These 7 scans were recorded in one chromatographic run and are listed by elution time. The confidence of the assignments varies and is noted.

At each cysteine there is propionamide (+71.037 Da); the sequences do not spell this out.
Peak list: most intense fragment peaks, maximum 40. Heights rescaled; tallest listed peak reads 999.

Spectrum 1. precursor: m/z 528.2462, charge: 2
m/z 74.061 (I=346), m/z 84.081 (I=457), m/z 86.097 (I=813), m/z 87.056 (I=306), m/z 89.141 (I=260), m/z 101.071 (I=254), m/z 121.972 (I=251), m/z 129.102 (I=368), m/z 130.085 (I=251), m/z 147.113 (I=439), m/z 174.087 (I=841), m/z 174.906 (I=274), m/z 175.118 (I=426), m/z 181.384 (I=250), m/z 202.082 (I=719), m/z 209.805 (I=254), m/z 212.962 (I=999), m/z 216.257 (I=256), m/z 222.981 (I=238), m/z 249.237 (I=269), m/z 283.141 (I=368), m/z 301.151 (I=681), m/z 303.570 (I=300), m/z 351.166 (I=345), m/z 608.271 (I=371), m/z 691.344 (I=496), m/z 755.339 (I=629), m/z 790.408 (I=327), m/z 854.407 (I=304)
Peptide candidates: {"NSVFQQ[+0.9840]GM[+15.9949]K": "50%", "NSVFQ[+0.9840]QGM[+15.9949]K": "45%"}
Peak assignments for the first candidate:
y1 147.113
y3 351.166
y5 608.271
y6 755.339
y7 854.407
b2 202.082
b3 301.151
y1-H2O 129.102
y1-NH3 130.085
y6-CH4SO 691.344
y7-CH4SO 790.408
b3-H2O 283.141
a1 87.056
a2 174.087
imm. K-NH3 84.081
imm. Q 101.071

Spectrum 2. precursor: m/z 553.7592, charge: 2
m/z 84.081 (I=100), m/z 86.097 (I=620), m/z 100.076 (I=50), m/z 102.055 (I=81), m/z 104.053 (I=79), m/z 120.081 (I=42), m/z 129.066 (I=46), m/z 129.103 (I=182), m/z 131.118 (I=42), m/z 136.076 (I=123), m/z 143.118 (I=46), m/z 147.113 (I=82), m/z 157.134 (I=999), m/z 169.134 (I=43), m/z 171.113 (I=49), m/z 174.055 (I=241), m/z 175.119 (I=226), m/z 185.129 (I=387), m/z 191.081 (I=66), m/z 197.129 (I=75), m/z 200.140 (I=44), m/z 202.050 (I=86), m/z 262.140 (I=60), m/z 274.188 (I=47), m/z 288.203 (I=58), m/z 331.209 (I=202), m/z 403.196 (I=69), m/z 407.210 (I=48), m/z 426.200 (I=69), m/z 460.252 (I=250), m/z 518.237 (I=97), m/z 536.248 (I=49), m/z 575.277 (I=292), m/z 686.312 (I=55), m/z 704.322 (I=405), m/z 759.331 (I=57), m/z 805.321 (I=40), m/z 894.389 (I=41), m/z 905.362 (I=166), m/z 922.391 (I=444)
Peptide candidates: {"ALW[+31.9898]EDEGVR": "90%"}
Elemental formula: C47H71N13O18
Calculated mass: 1105.5040 Da
Error: -0.1 ppm
Bonds covered: 8 of 8
Protein: Guanine nucleotide-binding protein G(s) subunit alpha isoforms short (GNAS, P04896)
Location: 152-160
Taxon: Bos taurus
Peak assignments:
y1 175.119
y2 274.188
y3 331.209
y4 460.252
y5 575.277
y6 704.322
y7 922.391
y8 2+ 518.237
b2 185.129
b3 403.196
y6-H2O 686.312
y7-NH3 905.362
a2 157.134
imm. L/I 86.097
imm. E 102.055

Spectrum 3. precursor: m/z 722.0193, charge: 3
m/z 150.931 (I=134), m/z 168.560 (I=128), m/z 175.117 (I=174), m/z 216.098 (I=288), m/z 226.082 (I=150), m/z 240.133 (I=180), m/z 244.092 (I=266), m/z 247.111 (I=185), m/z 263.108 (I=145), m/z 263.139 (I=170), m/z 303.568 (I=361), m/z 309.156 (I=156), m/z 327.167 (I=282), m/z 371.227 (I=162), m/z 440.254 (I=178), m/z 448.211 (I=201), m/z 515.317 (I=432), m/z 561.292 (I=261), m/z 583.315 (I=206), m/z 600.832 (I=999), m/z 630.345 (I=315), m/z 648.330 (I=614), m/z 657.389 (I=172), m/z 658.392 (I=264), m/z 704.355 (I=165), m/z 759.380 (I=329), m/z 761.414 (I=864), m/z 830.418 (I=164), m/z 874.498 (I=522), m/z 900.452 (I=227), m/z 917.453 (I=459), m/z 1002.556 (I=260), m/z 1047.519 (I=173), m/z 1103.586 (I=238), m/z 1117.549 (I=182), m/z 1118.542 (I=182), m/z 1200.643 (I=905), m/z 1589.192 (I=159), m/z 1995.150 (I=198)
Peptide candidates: {"EKLPW[+15.9949]TEFAESAEDGPTIK": "65%", "EKLP[+15.9949]WTEFAESAEDGPTIK": "10%"}
Peak assignments for the first candidate:
y5 515.317
y6 630.345
y7 759.380
y8 830.418
y9 917.453
y11 1117.549
b3 371.227
b7 900.452
b8 1047.519
b9 1118.542
b2-H2O 240.133
b5-NH3 2+ 327.167

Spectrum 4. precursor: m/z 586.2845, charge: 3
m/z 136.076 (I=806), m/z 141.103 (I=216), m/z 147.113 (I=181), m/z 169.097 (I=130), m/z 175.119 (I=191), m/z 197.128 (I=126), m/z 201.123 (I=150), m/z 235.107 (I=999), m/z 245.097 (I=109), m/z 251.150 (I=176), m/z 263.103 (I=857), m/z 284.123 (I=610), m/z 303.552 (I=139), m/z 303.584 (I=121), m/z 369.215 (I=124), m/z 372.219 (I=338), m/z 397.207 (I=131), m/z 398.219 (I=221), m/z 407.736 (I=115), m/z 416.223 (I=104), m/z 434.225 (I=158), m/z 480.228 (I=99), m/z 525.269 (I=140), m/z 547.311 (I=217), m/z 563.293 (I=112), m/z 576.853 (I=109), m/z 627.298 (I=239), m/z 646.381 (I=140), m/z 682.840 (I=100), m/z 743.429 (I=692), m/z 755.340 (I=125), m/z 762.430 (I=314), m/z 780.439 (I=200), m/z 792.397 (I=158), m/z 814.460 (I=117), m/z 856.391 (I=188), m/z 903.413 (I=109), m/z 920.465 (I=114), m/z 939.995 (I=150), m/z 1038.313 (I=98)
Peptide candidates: {"DFLPADIQTQFAM[+15.9949]SR at M+1": "90%"}
Elemental formula: C77H118N20O25S
Calculated mass: 1754.8298 Da
Bonds covered: 6 of 14
Protein: Sorting nexin-8 (SNX8, Q2KHV6)
Location: 203-217
Taxon: Bos taurus
Peak assignments:
y1 175.119
y4 480.228
y5 627.298
y6 755.340
y7 856.391
b2 263.103
y4-CH4SO 416.223
y5-CH4SO 563.293
y7-CH4SO 792.397
y8-CH4SO 920.465
b2-H2O 245.097
a2 235.107
int PAD 284.123
int LPAD 397.207
int PADIQ 525.269

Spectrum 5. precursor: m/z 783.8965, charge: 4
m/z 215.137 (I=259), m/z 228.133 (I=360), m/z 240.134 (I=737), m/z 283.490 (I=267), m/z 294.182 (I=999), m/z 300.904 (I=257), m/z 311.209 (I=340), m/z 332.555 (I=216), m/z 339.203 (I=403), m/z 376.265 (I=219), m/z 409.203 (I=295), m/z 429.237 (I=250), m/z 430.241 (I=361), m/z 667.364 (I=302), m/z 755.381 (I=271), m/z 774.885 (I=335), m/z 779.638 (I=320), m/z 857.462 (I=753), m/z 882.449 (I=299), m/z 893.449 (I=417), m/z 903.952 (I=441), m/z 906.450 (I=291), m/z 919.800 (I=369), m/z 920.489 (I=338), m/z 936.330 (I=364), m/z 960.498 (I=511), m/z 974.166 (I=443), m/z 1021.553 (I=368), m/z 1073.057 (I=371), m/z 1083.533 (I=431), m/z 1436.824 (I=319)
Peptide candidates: {"NPYSHKENLQLNQETEAIKEELLDFK at M+2": "60%", "N[+0.9840]PYSHKENLQLNQETEAIKEELLDFK at M+1": "10%", "NPYSHKEN[+0.9840]LQLNQETEAIKEELLDFK at M+1": "10%"}
Protein: N-acetyltaurine hydrolase (PTER, A6QLJ8)
Location: 63-88
Taxon: Bos taurus
Peak assignments for the first candidate:
y2 294.182
y3 409.203
y7 893.449
y8 1021.553
y15 2+ 903.952
y16 2+ 960.498
b9 1083.533
b13-H2O 2+ 774.885

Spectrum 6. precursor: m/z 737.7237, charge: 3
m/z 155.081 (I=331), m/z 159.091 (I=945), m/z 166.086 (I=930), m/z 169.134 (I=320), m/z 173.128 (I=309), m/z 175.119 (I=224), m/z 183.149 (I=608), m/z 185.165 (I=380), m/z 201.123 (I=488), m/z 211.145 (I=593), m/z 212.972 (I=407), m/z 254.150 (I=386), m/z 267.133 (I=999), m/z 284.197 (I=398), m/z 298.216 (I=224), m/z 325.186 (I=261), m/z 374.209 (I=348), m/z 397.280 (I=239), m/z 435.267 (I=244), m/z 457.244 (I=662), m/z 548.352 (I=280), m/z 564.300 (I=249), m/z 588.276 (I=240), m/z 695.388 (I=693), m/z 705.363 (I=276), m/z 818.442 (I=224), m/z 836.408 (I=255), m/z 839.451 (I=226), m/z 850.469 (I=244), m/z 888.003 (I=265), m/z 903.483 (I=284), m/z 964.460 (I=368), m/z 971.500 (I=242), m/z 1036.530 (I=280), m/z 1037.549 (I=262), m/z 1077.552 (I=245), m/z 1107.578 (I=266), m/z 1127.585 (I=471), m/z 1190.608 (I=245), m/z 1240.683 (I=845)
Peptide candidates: {"LLHAIM[+15.9949]PSTFIPLYTMVTF": "90%"}
Elemental formula: C106H163N21O26S2
Calculated mass: 2210.1520 Da
Error: -1.2 ppm
Bonds covered: 7 of 18
Protein: Kynurenine 3-monooxygenase (KMO, A0A3Q1M294)
Location: 385-403
Taxon: Bos taurus
Peak assignments:
y1 166.086
y2 267.133
y8 971.500
b4 435.267
b5 548.352
b6 695.388
b10 1127.585
b10 2+ 564.300
b11 1240.683
int PLY 374.209
int PLYTMV 705.363

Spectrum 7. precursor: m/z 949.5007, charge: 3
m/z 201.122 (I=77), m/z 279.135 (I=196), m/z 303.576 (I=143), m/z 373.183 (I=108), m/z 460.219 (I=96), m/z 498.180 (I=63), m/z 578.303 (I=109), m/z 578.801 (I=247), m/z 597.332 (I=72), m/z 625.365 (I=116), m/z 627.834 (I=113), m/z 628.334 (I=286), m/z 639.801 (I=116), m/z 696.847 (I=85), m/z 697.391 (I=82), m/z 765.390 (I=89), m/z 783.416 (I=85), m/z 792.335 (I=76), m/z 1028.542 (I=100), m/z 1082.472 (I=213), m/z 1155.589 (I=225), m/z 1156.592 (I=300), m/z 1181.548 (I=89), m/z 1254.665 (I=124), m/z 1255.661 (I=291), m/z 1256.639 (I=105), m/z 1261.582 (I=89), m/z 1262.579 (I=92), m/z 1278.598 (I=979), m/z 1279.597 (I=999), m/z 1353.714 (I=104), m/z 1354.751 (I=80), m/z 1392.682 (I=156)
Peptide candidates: {"WPLWLSPFQVVVIPVGTEQEEYAR at M+3": "90%"}
Elemental formula: C136H199N31O36
Calculated mass: 2842.4694 Da
Bonds covered: 7 of 23
Peak assignments:
y9 1082.472
y10 1181.548
y11 1278.598
y11 2+ 639.801
b6 783.416
b9 1155.589
b10 1254.665
b11 1353.714
y11-NH3 1261.582
int PFQ 373.183
int SPFQ 460.219
b9 isotope 1156.592
b10 isotope 1255.661
y11-NH3 isotope 1262.579
y11 isotope 1279.597

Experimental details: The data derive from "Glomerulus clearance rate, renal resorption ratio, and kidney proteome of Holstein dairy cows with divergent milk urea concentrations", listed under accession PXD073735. The sample was sourced from Bos taurus. Experimental condition: strain: German Holstein; material: kidney cortex and medulla; medium: total mixed ration, 15% crude protein. Protease for the digest: trypsin. Measurements were performed with Q Exactive HF as the instrument.